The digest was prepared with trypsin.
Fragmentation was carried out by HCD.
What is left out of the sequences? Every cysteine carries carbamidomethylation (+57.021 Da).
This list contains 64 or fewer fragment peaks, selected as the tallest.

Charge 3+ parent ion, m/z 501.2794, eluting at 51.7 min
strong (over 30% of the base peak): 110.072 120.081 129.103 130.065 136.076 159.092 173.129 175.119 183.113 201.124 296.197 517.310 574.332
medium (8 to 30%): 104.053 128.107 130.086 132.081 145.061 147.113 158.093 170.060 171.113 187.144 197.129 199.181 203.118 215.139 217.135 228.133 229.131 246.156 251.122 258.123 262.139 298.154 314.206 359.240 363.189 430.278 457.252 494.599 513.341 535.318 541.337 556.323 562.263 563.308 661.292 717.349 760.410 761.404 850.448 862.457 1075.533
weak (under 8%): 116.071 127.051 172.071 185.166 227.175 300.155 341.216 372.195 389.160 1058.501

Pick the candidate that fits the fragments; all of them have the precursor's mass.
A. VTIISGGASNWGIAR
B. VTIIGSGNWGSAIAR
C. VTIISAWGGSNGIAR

B, VTIIGSGNWGSAIAR. The matched b and y ions number 6 for A, 10 for B and 6 for C.

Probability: 0.99
Explained peaks: 127.051 [internal GS-H2O], 145.061 [internal GS], 158.093 [y1-NH3], 159.092 [immonium W], 171.113 [internal IG], 172.071 [internal GN], 173.129 [a2], 175.119 [y1], 183.113 [b2-H2O], 187.144 [internal TI-CO], 197.129 [internal TI-H2O], 199.181 [internal II-CO], 201.124 [b2], 215.139 [internal TI], 227.175 [internal II], 229.131 [y2-NH3], 246.156 [y2], 296.197 [b3-H2O], 314.206 [b3], 359.240 [y3], 372.195 [y7-NH3(2+)], 430.278 [y4], 517.310 [y5], 556.323 [y6-H2O], 574.332 [y6], 760.410 [y7], 1058.501 [y11-NH3], 1075.533 [y11]